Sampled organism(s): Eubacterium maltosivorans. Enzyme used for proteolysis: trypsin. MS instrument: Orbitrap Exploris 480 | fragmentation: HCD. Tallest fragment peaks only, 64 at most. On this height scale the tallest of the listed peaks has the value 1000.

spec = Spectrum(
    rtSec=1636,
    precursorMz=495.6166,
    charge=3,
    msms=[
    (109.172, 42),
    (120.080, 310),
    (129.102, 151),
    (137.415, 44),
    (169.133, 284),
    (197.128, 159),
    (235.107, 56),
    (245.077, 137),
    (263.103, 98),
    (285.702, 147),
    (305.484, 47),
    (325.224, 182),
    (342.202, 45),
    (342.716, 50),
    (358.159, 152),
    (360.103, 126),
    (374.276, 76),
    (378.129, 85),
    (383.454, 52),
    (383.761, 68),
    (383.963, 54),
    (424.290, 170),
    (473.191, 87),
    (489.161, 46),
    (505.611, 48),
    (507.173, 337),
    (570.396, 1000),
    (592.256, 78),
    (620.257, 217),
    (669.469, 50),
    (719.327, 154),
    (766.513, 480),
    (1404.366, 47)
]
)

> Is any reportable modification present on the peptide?
No, there is none to report.

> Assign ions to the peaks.
y3 (374.28) | y5 (570.40) | y5²⁺ (285.70) | y6 (669.47) | y7 (766.51) | y7²⁺ (383.76) | b2 (263.10) | b3 (378.13) | b4 (507.17) | b5 (620.26) | b6 (719.33) | y1-H2O (129.10) | b4-H2O (489.16) | a2 (235.11) | a5 (592.26) | int VP-CO (169.13) | int VP (197.13) | int DE (245.08) | int PVK (325.22) | int EIV (342.20) | int DEI (358.16) | int DDE (360.10) | int VPVK (424.29) | immonium F (120.08)

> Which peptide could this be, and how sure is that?
FDDEIVPVPVKVK
Estimated confidence: very strong
Next best: none

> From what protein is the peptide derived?
Acetyl-CoA acetyltransferase (CPZ25_015195, A0A4V1GMA6), residues 196 to 208.

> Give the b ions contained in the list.
b2, b3, b4, b5 and b6.

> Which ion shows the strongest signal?
The annotation at m/z 570.396 is y5, which stands for the last 5 residues (PVKVK), charge 1+.